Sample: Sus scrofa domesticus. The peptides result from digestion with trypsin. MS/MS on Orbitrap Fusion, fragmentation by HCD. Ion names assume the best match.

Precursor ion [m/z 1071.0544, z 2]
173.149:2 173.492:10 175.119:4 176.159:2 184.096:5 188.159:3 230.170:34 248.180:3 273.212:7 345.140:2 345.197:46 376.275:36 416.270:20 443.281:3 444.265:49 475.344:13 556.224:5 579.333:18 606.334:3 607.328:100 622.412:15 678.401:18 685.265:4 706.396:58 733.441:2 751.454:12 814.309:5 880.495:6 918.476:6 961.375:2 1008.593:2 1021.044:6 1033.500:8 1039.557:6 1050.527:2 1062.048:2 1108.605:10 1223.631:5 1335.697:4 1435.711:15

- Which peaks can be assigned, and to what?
  376.275 → y(1) +K(+229.16)
475.344 → y(2) +V
622.412 → y(3) +F
751.454 → y(4) +E
880.495 → y(5) +E
1108.605 → y(6) +K(+100.02)
1223.631 → y(7) +D
1435.711 → y(9) +PD
345.197 → b(1) +(+229.16)-D
444.265 → b(2) +V
607.328 → b(3) +Y
706.396 → b(4) +V
918.476 → b(6) +PD
1033.500 → b(7) +D
733.441 → y(4)-18
416.270 → a(2)
579.333 → a(3)
678.401 → a(4)
1062.048 → p-18^2
556.224 → int(PDDK(+100.02))
685.265 → int(PDDK(+100.02)E)
814.309 → int(PDDK(+100.02)EE)
230.170 → intact tag

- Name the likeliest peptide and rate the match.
  (+229.16)-DVYVPDDK(+100.02)EEFVK(+229.16)
Confidence: 0.90

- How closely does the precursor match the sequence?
  Expected m/z 1071.0564; deviation -1.8 ppm.

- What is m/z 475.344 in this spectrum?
  What appears at m/z 475.344 is y(2), namely the last 2 residues (VK), charge 1+.

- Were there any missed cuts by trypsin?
  Count: 0.

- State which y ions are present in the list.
  y1, y2, y3, y4, y5, y6, y7 and y9.